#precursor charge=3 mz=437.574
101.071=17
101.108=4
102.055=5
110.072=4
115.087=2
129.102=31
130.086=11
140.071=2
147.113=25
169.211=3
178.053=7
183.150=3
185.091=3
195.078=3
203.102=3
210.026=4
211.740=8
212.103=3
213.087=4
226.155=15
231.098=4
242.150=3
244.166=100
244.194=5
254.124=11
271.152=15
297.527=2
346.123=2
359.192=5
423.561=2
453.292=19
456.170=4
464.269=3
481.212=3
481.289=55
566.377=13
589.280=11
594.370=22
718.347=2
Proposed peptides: {"NRPLLQTEDPK": "firm, 99%"}
Mods: none | Theoretical neutral mass: 1309.6990 Da | Explained intensity: 86% | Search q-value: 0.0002
Identified fragments: 101.07 = Imm-Q | 101.11 = Imm-K | 102.06 = Imm-E | 129.10 = y1-H2O | 130.09 = y1-NH3 | 147.11 = y1 | 185.09 = int DP-CO | 203.10 = int TE-CO | 213.09 = int DP | 226.16 = y2-H2O | 231.10 = int TE | 242.15 = int LQ | 244.17 = y2 | 254.12 = b2-NH3 | 271.15 = b2 | 346.12 = int TED | 359.19 = y3 | 453.29 = a4 | 481.29 = b4 | 566.38 = a5 | 589.28 = y5 | 594.37 = b5

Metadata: The specimen is from Cupriavidus necator H16. Sample conditions: strain: Re2058/pCB113 (derived from H16); material: promoter pull-down eluate from crude protein extract; medium: mineral salts medium with canola oil and urea; treatment: promoter DNA pull-down. Digested with trypsin. Analysis was carried out on Q Exactive HF. Fragment peaks have been charge-reduced to 1+ wherever their charge could be determined.